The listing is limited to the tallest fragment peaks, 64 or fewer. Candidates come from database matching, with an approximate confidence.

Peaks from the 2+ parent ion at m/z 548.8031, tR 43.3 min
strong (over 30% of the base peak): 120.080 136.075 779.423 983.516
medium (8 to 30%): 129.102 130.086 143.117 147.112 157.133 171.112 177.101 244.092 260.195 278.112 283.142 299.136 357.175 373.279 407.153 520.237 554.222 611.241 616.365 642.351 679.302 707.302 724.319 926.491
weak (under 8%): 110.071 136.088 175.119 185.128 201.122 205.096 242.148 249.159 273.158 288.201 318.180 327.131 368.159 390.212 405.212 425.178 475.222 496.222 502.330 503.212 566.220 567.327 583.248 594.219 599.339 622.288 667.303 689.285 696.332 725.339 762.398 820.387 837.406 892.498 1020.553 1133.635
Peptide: IGFYNEIIK
Assignment confidence: 0.99
Also possible: none close
Elemental formula: C53H81N11O14; Monoisotopic mass: 1095.5964 Da; Explained intensity: 75%; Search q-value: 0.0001; Stretches of unproven order: N5-E6
Fragment ions:
120.080: imm(F)
129.102: y1-H2O
130.086: y1-NH3
136.075: imm(Y)
143.117: a2
147.112: y1
171.112: b2
177.101: GF-CO internal
205.096: GF internal
244.092: NE internal
260.195: y2
278.112: YN internal
318.180: b3
357.175: NEI internal
368.159: GFY internal
373.279: y3
390.212: y6++
407.153: YNE internal
425.178: FYN internal
520.237: YNEI internal
554.222: FYNE internal
599.339: y5-NH3
616.365: y5
696.332: a6
707.302: b6-NH3
724.319: b6
762.398: y6-NH3
779.423: y6
820.387: b7-NH3
837.406: b7
926.491: y7
983.516: y8
Likely interfering peptide: ALYYLQIHPQELR [z=3] - y1 175.119, b2 185.128, y2 288.201, y5 642.351, y7 892.498, y8 1020.553, y9 1133.635

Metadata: Proteolysis was carried out with trypsin. Instrument: Orbitrap Exploris 480, HCD.